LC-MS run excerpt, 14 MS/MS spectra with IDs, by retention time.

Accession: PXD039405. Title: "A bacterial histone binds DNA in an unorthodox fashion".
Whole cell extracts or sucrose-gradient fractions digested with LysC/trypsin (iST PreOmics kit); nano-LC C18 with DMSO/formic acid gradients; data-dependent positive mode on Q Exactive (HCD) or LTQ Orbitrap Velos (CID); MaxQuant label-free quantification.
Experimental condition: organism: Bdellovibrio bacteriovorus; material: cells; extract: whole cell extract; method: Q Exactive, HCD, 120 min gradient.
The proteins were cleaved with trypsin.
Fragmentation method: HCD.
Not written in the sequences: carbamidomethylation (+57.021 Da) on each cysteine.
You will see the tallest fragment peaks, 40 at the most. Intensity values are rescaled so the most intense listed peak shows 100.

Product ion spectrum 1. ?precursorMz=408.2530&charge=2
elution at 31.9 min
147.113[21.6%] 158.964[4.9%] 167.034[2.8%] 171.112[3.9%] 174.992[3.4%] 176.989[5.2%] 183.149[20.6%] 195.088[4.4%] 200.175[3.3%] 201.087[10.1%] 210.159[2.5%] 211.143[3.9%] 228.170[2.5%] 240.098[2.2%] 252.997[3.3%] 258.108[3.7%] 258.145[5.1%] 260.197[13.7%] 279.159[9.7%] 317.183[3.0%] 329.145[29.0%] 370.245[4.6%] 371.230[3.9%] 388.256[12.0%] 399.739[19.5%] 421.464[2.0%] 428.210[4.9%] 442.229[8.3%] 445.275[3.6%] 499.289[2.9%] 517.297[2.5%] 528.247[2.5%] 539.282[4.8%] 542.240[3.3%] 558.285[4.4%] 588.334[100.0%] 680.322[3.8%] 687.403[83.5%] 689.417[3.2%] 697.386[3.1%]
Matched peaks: 147.113 y1 +K; 260.197 y2 +L; 388.256 y3 +Q; 517.297 y4 +E; 588.334 y5 +A; 687.403 y6 +V; 228.170 b2 +KV; 370.245 y3-H2O; 371.230 y3-NH3; 499.289 y4-H2O; 210.159 b2-H2O; 211.143 b2-NH3; 539.282 b5-NH3; 200.175 a2; 399.739 prec-NH3++; 171.112 internal VA; 201.087 internal AE; 240.098 internal EQ-H2O; 258.108 internal EQ; 329.145 internal AEQ; 428.210 internal VAEQ; 442.229 internal AEQL
Putative IDs:
  KVAEQLK (0.99)
Modifications: none
Molecular formula: C36H66N10O11
Intensity explained: 80%
Bonds covered: 6 of 6
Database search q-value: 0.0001
Order not shown by the fragments: none

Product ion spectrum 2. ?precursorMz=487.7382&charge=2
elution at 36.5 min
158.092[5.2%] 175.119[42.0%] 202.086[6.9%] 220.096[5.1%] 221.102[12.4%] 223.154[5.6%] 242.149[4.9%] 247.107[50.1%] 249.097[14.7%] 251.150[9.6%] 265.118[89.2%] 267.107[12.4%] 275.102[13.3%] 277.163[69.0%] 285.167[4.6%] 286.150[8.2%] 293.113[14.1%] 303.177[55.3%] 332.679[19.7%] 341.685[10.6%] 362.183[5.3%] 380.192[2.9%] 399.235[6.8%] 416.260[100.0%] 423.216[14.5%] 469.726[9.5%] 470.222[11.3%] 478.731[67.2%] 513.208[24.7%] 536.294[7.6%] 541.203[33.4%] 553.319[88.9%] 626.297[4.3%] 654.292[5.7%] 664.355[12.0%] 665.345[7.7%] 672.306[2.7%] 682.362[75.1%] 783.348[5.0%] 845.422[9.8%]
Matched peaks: 175.119 y1 +R; 303.177 y2 +Q; 416.260 y3 +L; 553.319 y4 +H; 277.163 y4++; 682.362 y5 +E; 341.685 y5++; 845.422 y6 +Y; 423.216 y6++; 293.113 b2 +EY; 158.092 y1-NH3; 285.167 y2-H2O; 286.150 y2-NH3; 399.235 y3-NH3; 536.294 y4-NH3; 664.355 y5-H2O; 332.679 y5-H2O++; 275.102 b2-H2O; 541.203 b4-H2O; 654.292 b5-H2O; 265.118 a2; 478.731 prec-H2O++; 223.154 internal HL-CO; 242.149 internal LQ; 249.097 internal EH-H2O; 251.150 internal HL; 267.107 internal EH; 362.183 internal EHL-H2O; 380.192 internal EHL
Putative IDs:
  EYEHLQR (0.99)
Modifications: none
Molecular formula: C42H63N13O14
Intensity explained: 85%
Bonds covered: 6 of 6
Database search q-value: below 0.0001
Order not shown by the fragments: none

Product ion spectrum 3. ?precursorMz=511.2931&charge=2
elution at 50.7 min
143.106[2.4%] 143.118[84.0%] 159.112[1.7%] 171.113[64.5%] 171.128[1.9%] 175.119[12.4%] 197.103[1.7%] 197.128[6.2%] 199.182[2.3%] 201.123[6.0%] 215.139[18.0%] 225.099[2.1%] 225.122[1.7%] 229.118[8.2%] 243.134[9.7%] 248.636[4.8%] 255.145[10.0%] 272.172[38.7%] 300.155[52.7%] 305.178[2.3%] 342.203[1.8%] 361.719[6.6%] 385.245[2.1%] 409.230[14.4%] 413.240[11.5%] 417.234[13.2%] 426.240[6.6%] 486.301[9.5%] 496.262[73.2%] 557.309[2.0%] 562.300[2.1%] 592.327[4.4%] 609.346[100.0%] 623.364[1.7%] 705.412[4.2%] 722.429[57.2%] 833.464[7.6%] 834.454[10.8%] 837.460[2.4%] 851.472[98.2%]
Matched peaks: 175.119 y1 +R; 272.172 y2 +P; 409.230 y3 +H; 496.262 y4 +S; 248.636 y4++; 609.346 y5 +L; 305.178 y5++; 722.429 y6 +I; 361.719 y6++; 851.472 y7 +E; 426.240 y7++; 171.113 b2 +AV; 300.155 b3 +E; 413.240 b4 +I; 255.145 y2-NH3; 833.464 y7-H2O; 834.454 y7-NH3; 417.234 y7-H2O++; 143.118 a2; 385.245 a4; 197.103 internal SH-CO; 201.123 internal LS; 215.139 internal EI-CO; 225.099 internal SH; 225.122 internal EI-H2O; 229.118 internal VE; 243.134 internal EI; 342.203 internal VEI
Putative IDs:
  AVEILSHPR (0.99)
Modifications: none
Molecular formula: C45H76N14O13
Intensity explained: 95%
Bonds covered: 7 of 8
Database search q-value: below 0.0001
Order not shown by the fragments: A1-V2

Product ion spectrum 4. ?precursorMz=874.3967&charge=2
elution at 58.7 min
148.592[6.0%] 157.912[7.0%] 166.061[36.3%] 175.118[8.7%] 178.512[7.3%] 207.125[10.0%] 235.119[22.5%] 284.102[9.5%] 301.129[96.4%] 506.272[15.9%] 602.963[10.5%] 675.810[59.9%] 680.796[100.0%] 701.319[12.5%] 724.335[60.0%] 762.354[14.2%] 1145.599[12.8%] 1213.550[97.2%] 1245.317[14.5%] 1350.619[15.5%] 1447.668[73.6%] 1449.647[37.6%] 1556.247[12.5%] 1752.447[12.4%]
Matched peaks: 175.118 y1 +R; 506.272 y4 +TMV; 1213.550 y11; 1350.619 y12 +H; 675.810 y12++; 1447.668 y13 +P; 724.335 y13++; 301.129 b2 +YH; 207.125 internal HP-CO; 235.119 internal HP
Putative IDs:
  YHPHGDASVYDTMVR (0.90)
Modifications: none
Molecular formula: C76H110N22O24S
Intensity explained: 61%
Bonds covered: 5 of 14
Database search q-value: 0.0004
Order not shown by the fragments: Y1-H2, G5-D11, T12-V14

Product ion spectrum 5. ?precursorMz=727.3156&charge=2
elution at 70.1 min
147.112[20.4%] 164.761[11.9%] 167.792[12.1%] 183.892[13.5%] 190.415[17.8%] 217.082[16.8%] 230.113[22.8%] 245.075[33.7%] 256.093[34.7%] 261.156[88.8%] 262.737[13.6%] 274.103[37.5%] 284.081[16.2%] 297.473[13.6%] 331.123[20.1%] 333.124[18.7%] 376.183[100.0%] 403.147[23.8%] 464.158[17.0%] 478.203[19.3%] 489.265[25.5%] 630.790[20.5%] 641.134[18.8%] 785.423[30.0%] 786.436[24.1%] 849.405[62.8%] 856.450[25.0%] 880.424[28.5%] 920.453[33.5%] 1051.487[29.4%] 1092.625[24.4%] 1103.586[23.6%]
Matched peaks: 147.112 y1 +K; 261.156 y2 +N; 376.183 y3 +D; 489.265 y4 +I; 849.405 y7 +NM(ox)V; 920.453 y8 +A; 1051.487 y9 +M; 274.103 b3 +GTD; 403.147 b4 +E; 856.450 y8-CH4SO; 256.093 b3-H2O; 217.082 internal TD; 245.075 internal DE; 333.124 internal ANM(ox)
Putative IDs:
  GTDEMANM(ox)VIDNK (0.99)
Modifications: oxidation on M8
Molecular formula: C57H96N16O24S2
Intensity explained: 61%
Bonds covered: 8 of 12
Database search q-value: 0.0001
Order not shown by the fragments: G1-D3, N7-V9

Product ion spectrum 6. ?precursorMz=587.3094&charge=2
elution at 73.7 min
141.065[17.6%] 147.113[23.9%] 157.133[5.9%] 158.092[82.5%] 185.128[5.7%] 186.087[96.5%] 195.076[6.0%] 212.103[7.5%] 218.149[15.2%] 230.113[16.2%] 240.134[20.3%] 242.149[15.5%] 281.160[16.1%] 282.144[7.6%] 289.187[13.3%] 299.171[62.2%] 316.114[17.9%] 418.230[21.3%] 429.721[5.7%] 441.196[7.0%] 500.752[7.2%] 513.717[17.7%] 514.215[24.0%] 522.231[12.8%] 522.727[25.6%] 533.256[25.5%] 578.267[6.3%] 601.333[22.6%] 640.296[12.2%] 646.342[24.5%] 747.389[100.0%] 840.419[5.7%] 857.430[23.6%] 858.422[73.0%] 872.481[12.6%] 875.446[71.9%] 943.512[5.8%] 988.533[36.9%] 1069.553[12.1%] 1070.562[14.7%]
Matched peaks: 147.113 y1 +K; 218.149 y2 +A; 289.187 y3 +A; 418.230 y4 +E; 533.256 y5 +D; 646.342 y6 +L; 747.389 y7 +T; 875.446 y8 +Q; 988.533 y9 +I; 186.087 b2 +NA; 299.171 b3 +I; 857.430 y8-H2O; 858.422 y8-NH3; 281.160 b3-H2O; 282.144 b3-NH3; 158.092 a2; 157.133 internal AI-CO; 185.128 internal AI; 212.103 internal QT-H2O; 230.113 internal QT; 242.149 internal IQ; 316.114 internal DEA
Putative IDs:
  NAIQTLDEAAK (0.99)
Modifications: none
Molecular formula: C49H84N14O19
Intensity explained: 76%
Bonds covered: 9 of 10
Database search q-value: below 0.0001
Order not shown by the fragments: N1-A2

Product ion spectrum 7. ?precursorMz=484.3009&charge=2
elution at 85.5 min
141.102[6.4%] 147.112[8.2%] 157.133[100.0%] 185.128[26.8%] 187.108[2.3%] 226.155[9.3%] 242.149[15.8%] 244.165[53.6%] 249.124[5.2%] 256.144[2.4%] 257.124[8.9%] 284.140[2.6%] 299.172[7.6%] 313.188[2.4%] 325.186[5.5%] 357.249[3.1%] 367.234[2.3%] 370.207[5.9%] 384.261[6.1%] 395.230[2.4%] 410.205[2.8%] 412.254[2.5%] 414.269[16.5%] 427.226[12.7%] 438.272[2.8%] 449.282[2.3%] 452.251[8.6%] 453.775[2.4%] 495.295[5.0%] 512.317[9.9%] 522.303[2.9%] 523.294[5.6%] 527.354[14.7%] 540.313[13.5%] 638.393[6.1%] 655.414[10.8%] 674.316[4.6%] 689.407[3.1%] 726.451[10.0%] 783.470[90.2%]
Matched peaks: 147.112 y1 +K; 244.165 y2 +P; 357.249 y3 +L; 414.269 y4 +G; 527.354 y5 +L; 655.414 y6 +Q; 726.451 y7 +A; 783.470 y8 +G; 185.128 b2 +AL; 242.149 b3 +G; 313.188 b4 +A; 226.155 y2-H2O; 638.393 y6-NH3; 157.133 a2; 257.124 internal GAQ; 299.172 internal QLG; 370.207 internal LGAQ; 412.254 internal QLGL
Putative IDs:
  ALGAQLGLPK (0.99)
Modifications: none
Molecular formula: C44H78N12O12
Intensity explained: 78%
Bonds covered: 8 of 9
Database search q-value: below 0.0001
Order not shown by the fragments: A1-L2

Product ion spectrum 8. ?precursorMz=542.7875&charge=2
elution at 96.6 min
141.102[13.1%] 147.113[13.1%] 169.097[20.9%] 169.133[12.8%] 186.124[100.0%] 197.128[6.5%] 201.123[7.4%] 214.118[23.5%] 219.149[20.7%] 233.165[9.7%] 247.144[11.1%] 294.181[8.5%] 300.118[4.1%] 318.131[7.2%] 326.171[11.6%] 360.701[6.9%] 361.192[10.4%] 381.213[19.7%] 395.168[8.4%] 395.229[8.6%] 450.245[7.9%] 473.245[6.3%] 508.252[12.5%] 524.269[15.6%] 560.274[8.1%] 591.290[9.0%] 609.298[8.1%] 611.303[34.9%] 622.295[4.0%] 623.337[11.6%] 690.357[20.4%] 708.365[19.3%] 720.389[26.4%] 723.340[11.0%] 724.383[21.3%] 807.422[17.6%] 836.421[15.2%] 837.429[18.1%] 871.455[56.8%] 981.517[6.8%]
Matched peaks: 147.113 y1 +K; 294.181 y2 +F; 381.213 y3 +S; 611.303 y5 +TE; 724.383 y6 +I; 871.455 y7 +F; 214.118 b2 +NV; 186.124 a2; 219.149 internal VF-CO; 247.144 internal VF; 300.118 internal TES-H2O; 318.131 internal TES
Putative IDs:
  NVFITESFK (0.99)
Modifications: none
Molecular formula: C51H77N11O15
Intensity explained: 49%
Bonds covered: 6 of 8
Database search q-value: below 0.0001
Order not shown by the fragments: N1-V2, T5-E6
Probable second peptide in the scan: GEAHITVISPVEFTK [z=3] - 395.168 b4; 395.229 y3; 508.252 b5; 524.269 y4; 609.298 b6; 623.337 y5; 708.365 b7; 720.389 y6; 807.422 y7

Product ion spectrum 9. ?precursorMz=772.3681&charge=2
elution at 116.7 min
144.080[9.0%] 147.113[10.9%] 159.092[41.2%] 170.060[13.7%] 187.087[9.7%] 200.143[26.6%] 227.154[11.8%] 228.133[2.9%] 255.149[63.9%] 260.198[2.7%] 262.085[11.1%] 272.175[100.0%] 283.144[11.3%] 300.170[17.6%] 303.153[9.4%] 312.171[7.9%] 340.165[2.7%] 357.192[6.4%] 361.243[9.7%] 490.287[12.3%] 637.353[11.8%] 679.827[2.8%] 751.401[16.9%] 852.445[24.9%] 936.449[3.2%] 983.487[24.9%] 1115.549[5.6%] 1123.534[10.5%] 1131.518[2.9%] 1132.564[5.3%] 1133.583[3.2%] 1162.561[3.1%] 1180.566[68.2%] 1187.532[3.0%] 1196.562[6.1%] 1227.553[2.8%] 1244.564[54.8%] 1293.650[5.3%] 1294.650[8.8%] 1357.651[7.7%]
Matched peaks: 147.113 y1 +K; 260.198 y2 +I; 361.243 y3 +T; 490.287 y4 +E; 637.353 y5 +F; 751.401 y6 +N; 852.445 y7 +T; 983.487 y8 +M; 1187.532 y10 +GM(ox); 1244.564 y11 +G; 1357.651 y12 +L; 300.170 b2 +WL; 357.192 b3 +G; 1180.566 y11-CH4SO; 1293.650 y12-CH4SO; 272.175 a2; 228.133 internal LGG; 262.085 internal GGM(ox); 159.092 immonium W
Putative IDs:
  WLGGM(ox)MTNFETIK (0.98)
Modifications: oxidation on M5
Molecular formula: C69H106N16O20S2
Intensity explained: 66%
Bonds covered: 11 of 12
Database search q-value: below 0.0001
Order not shown by the fragments: G4-M5

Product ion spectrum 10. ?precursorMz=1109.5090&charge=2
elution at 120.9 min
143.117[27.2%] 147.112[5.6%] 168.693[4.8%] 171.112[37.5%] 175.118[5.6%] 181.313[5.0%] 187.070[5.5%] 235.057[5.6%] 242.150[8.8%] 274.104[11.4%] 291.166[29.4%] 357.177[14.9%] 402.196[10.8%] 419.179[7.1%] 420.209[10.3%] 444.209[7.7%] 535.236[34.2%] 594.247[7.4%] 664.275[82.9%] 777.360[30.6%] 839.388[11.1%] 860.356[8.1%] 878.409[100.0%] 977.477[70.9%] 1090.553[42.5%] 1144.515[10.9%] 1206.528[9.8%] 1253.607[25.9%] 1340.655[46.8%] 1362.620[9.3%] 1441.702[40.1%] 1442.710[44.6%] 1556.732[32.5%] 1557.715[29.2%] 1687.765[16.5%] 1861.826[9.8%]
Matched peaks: 147.112 y1 +K; 291.166 y3 +GS; 420.209 y4 +E; 535.236 y5 +D; 664.275 y6 +E; 777.360 y7 +I; 878.409 y8 +T; 977.477 y9 +V; 1090.553 y10 +I; 1340.655 y12 +SY; 1441.702 y13 +T; 1556.732 y14 +D; 1687.765 y15 +M; 1861.826 y17 +SS; 171.112 b2 +AV; 242.150 b3 +A; 357.177 b4 +D; 444.209 b5 +S; 402.196 y4-H2O; 143.117 a2; 187.070 internal AD; 274.104 internal ADS; 1442.710 y13 13C
Putative IDs:
  AVADSSMDTSYIVTIEDEGSK (0.99)
Modifications: none
Molecular formula: C92H148N22O39S
Intensity explained: 84%
Bonds covered: 17 of 20
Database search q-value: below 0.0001
Order not shown by the fragments: A1-V2, S10-Y11, G19-S20

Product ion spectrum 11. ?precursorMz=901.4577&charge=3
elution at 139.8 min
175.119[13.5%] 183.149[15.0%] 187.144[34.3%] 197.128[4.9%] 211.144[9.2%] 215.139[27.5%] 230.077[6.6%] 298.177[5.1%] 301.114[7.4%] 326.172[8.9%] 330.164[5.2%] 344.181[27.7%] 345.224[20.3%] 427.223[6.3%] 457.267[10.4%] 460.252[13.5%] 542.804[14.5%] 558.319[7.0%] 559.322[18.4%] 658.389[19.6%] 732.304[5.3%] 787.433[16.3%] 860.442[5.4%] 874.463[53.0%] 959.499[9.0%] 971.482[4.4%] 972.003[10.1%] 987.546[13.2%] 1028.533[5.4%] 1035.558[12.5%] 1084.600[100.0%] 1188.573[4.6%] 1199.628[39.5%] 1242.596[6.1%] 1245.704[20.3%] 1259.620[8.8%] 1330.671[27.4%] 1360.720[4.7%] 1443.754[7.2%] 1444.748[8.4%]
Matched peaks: 175.119 y1 +R; 345.224 y3 +AV; 460.252 y4 +D; 559.322 y5 +V; 658.389 y6 +V; 787.433 y7 +E; 874.463 y8 +S; 987.546 y9 +L; 1084.600 y10 +P; 542.804 y10++; 1199.628 y11 +D; 1330.671 y12 +M; 1443.754 y13 +L; 215.139 b2 +TI; 344.181 b3 +E; 457.267 b4 +I; 558.319 b5 +T; 860.442 b8 +SSQ; 959.499 b9 +V; 1188.573 b11 +ND; 1259.620 b12 +A; 197.128 b2-H2O; 326.172 b3-H2O; 1242.596 b12-NH3; 187.144 a2; 183.149 internal PL-CO; 211.144 internal PL; 230.077 internal ND; 298.177 internal PLS; 301.114 internal NDA; 1444.748 y13 13C
Putative IDs:
  TIEITSSQVNDALMDPLSEVVDAVR (0.99)
Modifications: none
Molecular formula: C114H192N30O43S
Intensity explained: 88%
Bonds covered: 19 of 24
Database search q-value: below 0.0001
Order not shown by the fragments: T1-I2, S6-Q8, N10-D11, A23-V24
Probable second peptide in the scan: ITDLDPLPNFLLFER [z=2] - 330.164 b3; 1035.558 y8; 1245.704 y10; 1360.720 y11

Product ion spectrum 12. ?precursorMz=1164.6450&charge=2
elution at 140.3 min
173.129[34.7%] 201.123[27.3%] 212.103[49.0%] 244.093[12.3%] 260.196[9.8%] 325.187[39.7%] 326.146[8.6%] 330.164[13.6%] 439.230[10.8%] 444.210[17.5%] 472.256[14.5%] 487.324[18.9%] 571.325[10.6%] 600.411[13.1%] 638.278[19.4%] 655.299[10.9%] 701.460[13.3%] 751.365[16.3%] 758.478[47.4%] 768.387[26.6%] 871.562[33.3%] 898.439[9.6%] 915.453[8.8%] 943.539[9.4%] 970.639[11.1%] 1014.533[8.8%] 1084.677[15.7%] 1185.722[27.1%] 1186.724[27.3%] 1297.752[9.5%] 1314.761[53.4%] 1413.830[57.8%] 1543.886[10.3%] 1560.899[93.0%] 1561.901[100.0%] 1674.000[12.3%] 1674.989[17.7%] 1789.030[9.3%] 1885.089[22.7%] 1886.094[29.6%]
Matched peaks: 260.196 y2 +LK; 487.324 y4 +NL; 600.411 y5 +L; 701.460 y6 +T; 758.478 y7 +G; 871.562 y8 +L; 970.639 y9 +V; 1084.677 y10 +N; 1185.722 y11 +T; 1314.761 y12 +E; 1413.830 y13 +V; 1560.899 y14 +F; 1674.000 y15 +I; 1885.089 y17 +PN; 201.123 b2 +SI; 330.164 b3 +E; 444.210 b4 +N; 655.299 b6 +PN; 768.387 b7 +I; 915.453 b8 +F; 1014.533 b9 +V; 1297.752 y12-NH3; 1543.886 y14-NH3; 638.278 b6-NH3; 751.365 b7-NH3; 898.439 b8-NH3; 173.129 a2; 212.103 internal NP; 244.093 internal EN; 325.187 internal PNI; 326.146 internal NPN; 439.230 internal NPNI; 472.256 internal PNIF; 571.325 internal PNIFV; 1186.724 y11 13C; 1561.901 y14 13C; 1674.989 y15 13C; 1886.094 y17 13C
Putative IDs:
  SIENPNIFVETNVLGTLNLLK (0.99)
Modifications: none
Molecular formula: C105H174N26O33
Intensity explained: 98%
Bonds covered: 16 of 20
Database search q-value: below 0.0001
Order not shown by the fragments: S1-I2, P5-N6, N18-L19, L20-K21

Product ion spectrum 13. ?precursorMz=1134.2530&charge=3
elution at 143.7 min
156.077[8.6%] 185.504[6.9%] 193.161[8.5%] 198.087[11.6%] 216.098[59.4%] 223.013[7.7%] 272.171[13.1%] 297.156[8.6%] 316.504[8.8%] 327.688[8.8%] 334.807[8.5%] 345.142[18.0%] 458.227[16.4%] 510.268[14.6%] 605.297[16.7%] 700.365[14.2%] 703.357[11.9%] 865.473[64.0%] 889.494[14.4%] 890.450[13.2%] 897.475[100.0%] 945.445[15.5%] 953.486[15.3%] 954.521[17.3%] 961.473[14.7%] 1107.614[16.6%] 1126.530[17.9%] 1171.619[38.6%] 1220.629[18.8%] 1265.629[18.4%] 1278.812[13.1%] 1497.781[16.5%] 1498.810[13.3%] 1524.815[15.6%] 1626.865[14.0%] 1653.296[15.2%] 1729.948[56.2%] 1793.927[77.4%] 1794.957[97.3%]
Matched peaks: 272.171 y2 +PR; 703.357 y7; 953.486 y9 +HL; 1171.619 y11 +FA; 1497.781 y14 +NVL; 1793.927 y18; 897.475 y18++; 1220.629 y23++; 216.098 b2 +NT; 345.142 b3 +E; 458.227 b4 +L; 605.297 b5 +F; 961.473 b8 +LNE; 889.494 y9-CH4SO; 1729.948 y18-CH4SO; 865.473 y18-CH4SO++; 198.087 b2-H2O; 700.365 b6-H2O; 297.156 internal PAGA; 510.268 internal PAGANV
Putative IDs:
  NTELFLNELEQYIPAGANVLFAHLM(ox)AGGVPR (0.90)
Modifications: oxidation on M25
Molecular formula: C154H238N40O45S
Intensity explained: 65%
Bonds covered: 11 of 30
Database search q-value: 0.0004
Order not shown by the fragments: N1-T2, L6-E8, L9-I13, P14-A17, N18-L20, F21-A22, H23-L24, M25-V29, P30-R31

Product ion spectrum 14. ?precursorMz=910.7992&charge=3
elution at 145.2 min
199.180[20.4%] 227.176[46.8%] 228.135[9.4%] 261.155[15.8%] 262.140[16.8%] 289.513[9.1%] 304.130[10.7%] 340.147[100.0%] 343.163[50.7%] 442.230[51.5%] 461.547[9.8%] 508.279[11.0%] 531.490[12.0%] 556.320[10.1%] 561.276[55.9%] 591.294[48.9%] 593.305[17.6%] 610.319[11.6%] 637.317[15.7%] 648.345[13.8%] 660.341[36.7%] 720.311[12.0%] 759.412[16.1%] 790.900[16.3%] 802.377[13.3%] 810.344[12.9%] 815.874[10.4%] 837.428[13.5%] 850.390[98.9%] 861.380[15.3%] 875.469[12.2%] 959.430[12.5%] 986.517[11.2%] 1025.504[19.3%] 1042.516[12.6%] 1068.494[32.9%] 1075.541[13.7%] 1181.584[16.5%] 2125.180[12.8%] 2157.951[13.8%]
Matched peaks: 262.140 y2 +DK; 508.279 y4 +FV; 637.317 y5 +E; 837.428 y7 +SI; 1025.504 y9 +GM; 227.176 b2 +LL; 1075.541 b10; 986.517 b9-H2O; 199.180 a2
Putative IDs:
  LLLPYM(ox)GEAAFLLQEGMSIEFVDK (0.90)
Modifications: oxidation on M6
Molecular formula: C126H196N26O37S2
Intensity explained: 18%
Bonds covered: 7 of 23
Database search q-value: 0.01
Order not shown by the fragments: L3-A10, F11-E15, G16-M17, S18-I19, F21-V22, D23-K24